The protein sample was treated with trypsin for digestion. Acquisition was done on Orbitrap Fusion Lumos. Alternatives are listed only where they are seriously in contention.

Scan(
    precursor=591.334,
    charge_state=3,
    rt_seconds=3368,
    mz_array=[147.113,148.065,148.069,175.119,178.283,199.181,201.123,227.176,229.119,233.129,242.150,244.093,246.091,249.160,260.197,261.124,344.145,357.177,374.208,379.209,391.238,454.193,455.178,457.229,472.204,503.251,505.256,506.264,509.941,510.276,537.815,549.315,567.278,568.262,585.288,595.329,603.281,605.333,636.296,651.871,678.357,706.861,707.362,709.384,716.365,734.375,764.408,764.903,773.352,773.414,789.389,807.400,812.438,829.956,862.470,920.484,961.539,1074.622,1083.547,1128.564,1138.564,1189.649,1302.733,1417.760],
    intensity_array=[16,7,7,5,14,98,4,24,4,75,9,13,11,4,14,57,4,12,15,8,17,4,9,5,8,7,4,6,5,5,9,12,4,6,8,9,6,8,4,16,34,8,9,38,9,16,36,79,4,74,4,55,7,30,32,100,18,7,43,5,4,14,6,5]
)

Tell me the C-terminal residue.
Lysine, symbol K.

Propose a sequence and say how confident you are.
LLQDIDLVKEVDMLK (prob. 99%)

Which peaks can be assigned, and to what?
199.18,a2
764.90,y13-NH3^2
773.41,y13^2
709.38,y12^2
764.41,y13-H2O^2
862.47,y7
829.96,y14^2
227.18,b2
961.54,y8
391.24,y3
147.11,y1
734.38,y6
651.87,y11^2
374.21,y3-NH3
1189.65,y10
260.20,y2
244.09,internal-QD
357.18,internal-LQD
595.33,y10^2
242.15,internal-LQ
537.82,y9^2
716.37,y6-H2O
605.33,y5
472.20,internal-QDID
1074.62,y9
506.26,y4
1302.73,y11
1417.76,y12
457.23,internal-DIDL
201.12,internal-DI-CO
229.12,internal-DI
344.15,internal-DID

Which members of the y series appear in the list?
y1, y2, y3, y4, y5, y6, y7, y8, y9, y10, y11, y12, y13 and y14.